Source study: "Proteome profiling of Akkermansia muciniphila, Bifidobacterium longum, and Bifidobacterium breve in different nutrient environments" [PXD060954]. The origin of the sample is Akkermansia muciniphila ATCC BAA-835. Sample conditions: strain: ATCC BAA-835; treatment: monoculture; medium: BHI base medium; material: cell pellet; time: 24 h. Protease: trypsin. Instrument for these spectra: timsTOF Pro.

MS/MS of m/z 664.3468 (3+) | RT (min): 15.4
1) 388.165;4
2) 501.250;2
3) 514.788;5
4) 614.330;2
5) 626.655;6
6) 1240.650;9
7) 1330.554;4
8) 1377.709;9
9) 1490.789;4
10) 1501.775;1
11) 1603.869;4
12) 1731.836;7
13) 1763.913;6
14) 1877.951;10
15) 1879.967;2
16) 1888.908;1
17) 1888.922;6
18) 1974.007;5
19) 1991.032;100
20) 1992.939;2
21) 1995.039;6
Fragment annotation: b3+ at 388.165, b4+ at 501.250, y9++ at 514.788, b5+ at 614.330, y16+++ at 626.655, y11+ at 1240.650, y12+ at 1377.709, y13+ at 1490.789, y14+ at 1603.869, b15+ at 1731.836, y15+ at 1763.913, y16+ at 1877.951, precursor+ at 1991.032
Shortlist:
* INC(cam)LIHPDDRPSLAEIK - confident
Elemental formula: C86H143N25O27S | Calculated mass: 1990.0306 Da | Share of listed intensity explained: 86% | Backbone bonds with an ion: 8 of 16 | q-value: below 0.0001 | Taxon: Akkermansia muciniphila | Measured neutral mass: 1990.019 Da